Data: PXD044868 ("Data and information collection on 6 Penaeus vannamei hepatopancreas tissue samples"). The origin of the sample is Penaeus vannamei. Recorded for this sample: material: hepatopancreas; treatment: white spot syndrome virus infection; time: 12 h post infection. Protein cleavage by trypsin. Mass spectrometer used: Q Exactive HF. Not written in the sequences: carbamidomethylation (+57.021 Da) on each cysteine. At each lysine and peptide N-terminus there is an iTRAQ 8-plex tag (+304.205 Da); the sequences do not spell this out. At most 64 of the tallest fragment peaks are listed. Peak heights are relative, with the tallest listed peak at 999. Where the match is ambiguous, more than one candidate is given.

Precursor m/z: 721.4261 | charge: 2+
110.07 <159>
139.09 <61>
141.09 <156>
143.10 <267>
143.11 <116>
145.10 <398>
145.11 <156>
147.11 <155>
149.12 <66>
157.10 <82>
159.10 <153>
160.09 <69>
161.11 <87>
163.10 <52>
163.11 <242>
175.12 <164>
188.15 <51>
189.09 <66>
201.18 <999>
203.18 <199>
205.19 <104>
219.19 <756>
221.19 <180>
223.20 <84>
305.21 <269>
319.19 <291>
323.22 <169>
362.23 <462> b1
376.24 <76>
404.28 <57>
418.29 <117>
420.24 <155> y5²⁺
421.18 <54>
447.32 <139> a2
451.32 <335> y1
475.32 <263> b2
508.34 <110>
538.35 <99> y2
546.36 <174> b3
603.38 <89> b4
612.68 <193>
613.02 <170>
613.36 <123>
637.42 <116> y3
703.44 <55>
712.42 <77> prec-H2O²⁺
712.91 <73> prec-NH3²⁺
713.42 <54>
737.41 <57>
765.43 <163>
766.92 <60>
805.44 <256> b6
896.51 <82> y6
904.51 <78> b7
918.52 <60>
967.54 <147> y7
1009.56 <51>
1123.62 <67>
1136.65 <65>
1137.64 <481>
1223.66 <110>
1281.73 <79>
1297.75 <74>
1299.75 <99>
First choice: GIAGSDVSK
Conf.: near certain
Modifications: only the fixed ones | Chemical formula: C48[13C]14H108N16[15N]2O20 | Precursor mass error: -1.5 ppm | Intensity explained: 24% | Bonds covered: 7 of 8 | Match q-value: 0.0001 | Neutral mass: 1440.838 Da | Termini: one end was not made by the enzyme | Residues the ladder does not order: S5-D6